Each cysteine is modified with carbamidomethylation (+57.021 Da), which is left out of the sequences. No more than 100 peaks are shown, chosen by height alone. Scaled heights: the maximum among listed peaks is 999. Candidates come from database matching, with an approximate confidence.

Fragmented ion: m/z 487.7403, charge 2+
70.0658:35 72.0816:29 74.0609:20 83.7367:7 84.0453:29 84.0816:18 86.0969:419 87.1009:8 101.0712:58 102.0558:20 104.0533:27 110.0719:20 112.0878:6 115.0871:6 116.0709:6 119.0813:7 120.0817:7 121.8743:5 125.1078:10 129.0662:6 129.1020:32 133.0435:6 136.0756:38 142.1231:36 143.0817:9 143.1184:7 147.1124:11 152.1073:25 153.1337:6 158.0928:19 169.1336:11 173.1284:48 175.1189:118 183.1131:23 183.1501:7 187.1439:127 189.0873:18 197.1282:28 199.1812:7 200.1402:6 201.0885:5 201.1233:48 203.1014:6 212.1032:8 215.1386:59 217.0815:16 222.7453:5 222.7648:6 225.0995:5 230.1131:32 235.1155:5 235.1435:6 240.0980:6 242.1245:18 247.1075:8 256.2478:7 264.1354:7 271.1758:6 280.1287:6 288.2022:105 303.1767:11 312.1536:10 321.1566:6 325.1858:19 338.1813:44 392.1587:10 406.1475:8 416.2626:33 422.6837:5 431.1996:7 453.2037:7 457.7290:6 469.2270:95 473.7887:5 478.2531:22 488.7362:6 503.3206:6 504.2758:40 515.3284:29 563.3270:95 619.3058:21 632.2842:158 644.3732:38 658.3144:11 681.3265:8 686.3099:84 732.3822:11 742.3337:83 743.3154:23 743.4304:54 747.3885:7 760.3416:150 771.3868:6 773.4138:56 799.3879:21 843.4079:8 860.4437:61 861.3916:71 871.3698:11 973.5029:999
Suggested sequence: LTQYMYR (0.99)
Calculated monoisotopic mass: 973.4691 Da; Precursor error: -3.2 ppm; Intensity explained: 38%; Bond coverage: 6 of 6
Peak assignments: imm(T) 74.0609 | imm(Q-NH3) 84.0453 | imm(L/I) 86.0969 | imm(L/I) isotope 87.1009 | imm(Q) 101.0712 | imm(M) 104.0533 | imm(R-NH3) 112.0878 | imm(Y) 136.0756 | y1-NH3 158.0928 | y1 175.1189 | a2 187.1439 | b2-H2O 197.1282 | b2 215.1386 | y2-NH3 321.1566 | b3-H2O 325.1858 | y2 338.1813 | y6-NH3++ 422.6837 | y6++ 431.1996 | y3 469.2270 | y4 632.2842 | y5-NH3 743.3154 | y5 760.3416 | y6 861.3916

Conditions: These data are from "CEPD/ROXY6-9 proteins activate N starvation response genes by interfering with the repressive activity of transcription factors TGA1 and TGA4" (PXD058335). The analysed material came from Arabidopsis thaliana. The sample: strain: Col-0; material: root; treatment: biotin 150 µM, 1 h; extract: streptavidin pull-down of biotinylated proteins. The protein sample was treated with trypsin for digestion. Instrument = Q Exactive HF. The software merged each recognised isotope cluster into one peak at charge 1.